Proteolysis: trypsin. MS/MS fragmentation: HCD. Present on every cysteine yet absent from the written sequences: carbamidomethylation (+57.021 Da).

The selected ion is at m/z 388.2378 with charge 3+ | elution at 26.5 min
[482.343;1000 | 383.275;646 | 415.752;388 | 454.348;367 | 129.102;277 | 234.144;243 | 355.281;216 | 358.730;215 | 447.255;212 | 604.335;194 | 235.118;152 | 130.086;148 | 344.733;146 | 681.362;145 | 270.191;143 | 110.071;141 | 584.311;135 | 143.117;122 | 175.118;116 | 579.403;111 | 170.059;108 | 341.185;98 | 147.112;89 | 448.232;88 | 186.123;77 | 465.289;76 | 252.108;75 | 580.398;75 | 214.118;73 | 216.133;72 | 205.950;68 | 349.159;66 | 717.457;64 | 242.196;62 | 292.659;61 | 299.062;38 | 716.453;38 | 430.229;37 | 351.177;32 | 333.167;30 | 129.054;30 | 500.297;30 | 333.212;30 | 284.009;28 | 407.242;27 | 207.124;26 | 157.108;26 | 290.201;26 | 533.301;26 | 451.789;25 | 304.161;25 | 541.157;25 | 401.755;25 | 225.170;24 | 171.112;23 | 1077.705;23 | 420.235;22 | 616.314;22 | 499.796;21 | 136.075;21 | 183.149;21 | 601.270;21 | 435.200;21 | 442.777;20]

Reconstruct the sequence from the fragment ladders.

At charge 3+, a precursor m/z of 388.2378 gives a neutral mass of 1161.692 Da.

Start at 19.018 (water plus a proton) and follow the y series from the C-terminus:
y1 147.112: +128.094 = K
y2 234.144: +87.032 = S
y3 333.212: +99.068 = V
y4 447.255: +114.043 = N
y5 584.311: +137.056 = H
y6 681.362: +97.051 = P
MH+ minus the last y ion: 481.34 = a gap that this step does not resolve

b-ion series, N-terminus onward, starting at 1.007 (a proton):
b2 270.191: +269.184 = a gap consistent with L/I + R
b3 383.275: +113.084 = L/I
b4 482.343: +99.068 = V
b6 716.453: +234.110 = a gap consistent with A + Y, or F + S, or H + P

Partial sequence: (269.184 Da)LVPHNVSK. Read L as L or I.

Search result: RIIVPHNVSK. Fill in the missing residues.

269.184 = RI (calculated 269.185)
Calculated mass 1161.698 Da; observed 1161.692 Da.

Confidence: very high, 99%
Peak annotations: 147.112 is y1, 234.144 is y2, 333.212 is y3, 447.255 is y4, 584.311 is y5, 292.659 is y5(2+), 681.362 is y6, 341.185 is y6(2+), 270.191 is b2, 383.275 is b3, 482.343 is b4, 290.201 is b5(2+), 716.453 is b6, 358.730 is b6(2+), 415.752 is b7(2+), 465.289 is b8(2+), 129.102 is y1-H2O, 130.086 is y1-NH3, 216.133 is y2-H2O, 430.229 is y4-NH3, 407.242 is b7-NH3(2+), 499.796 is b9-H2O(2+), 242.196 is a2, 355.281 is a3, 454.348 is a4, 186.123 is internal NV-CO, 207.124 is internal PH-CO, 214.118 is internal NV, 235.118 is internal PH, 252.108 is internal HN, 349.159 is internal PHN, 351.177 is internal HNV, 110.071 is imm(H)